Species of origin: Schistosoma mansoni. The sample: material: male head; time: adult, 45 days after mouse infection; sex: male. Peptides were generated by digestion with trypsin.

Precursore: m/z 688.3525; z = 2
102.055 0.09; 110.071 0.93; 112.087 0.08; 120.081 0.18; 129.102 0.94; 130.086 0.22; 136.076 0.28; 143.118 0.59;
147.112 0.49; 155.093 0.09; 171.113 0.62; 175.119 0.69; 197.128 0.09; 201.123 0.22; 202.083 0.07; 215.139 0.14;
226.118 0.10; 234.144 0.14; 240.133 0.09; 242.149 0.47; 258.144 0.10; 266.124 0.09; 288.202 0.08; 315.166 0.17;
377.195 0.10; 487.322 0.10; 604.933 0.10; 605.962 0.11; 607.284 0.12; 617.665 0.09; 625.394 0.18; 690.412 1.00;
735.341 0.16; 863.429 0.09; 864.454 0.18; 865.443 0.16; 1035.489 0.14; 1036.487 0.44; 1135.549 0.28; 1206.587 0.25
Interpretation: AVAVGDKQTEAMR
Confidence in the match: 99%
Modified residues: none
Formula: C56H98N18O20S
Theoretical neutral mass: 1374.6925 Da
Precursor error: -1.5 ppm
Measured neutral mass: 1374.690 Da
Ion assignments:
102.055 0.09 (imm(E)); 110.071 0.93 (unassigned); 112.087 0.08 (imm(R-NH3)); 120.081 0.18 (unassigned); 129.102 0.94 (unassigned); 130.086 0.22 (unassigned); 136.076 0.28 (unassigned); 143.118 0.59 (a2);
147.112 0.49 (unassigned); 155.093 0.09 (unassigned); 171.113 0.62 (b2); 175.119 0.69 (y1); 197.128 0.09 (unassigned); 201.123 0.22 (unassigned); 202.083 0.07 (unassigned); 215.139 0.14 (unassigned);
226.118 0.10 (unassigned); 234.144 0.14 (unassigned); 240.133 0.09 (unassigned); 242.149 0.47 (b3); 258.144 0.10 (unassigned); 266.124 0.09 (unassigned); 288.202 0.08 (unassigned); 315.166 0.17 (unassigned);
377.195 0.10 (y3); 487.322 0.10 (unassigned); 604.933 0.10 (unassigned); 605.962 0.11 (unassigned); 607.284 0.12 (y5); 617.665 0.09 (unassigned); 625.394 0.18 (unassigned); 690.412 1.00 (unassigned);
735.341 0.16 (y6); 863.429 0.09 (y7); 864.454 0.18 (unassigned); 865.443 0.16 (unassigned); 1035.489 0.14 (y9); 1036.487 0.44 (unassigned); 1135.549 0.28 (unassigned); 1206.587 0.25 (unassigned)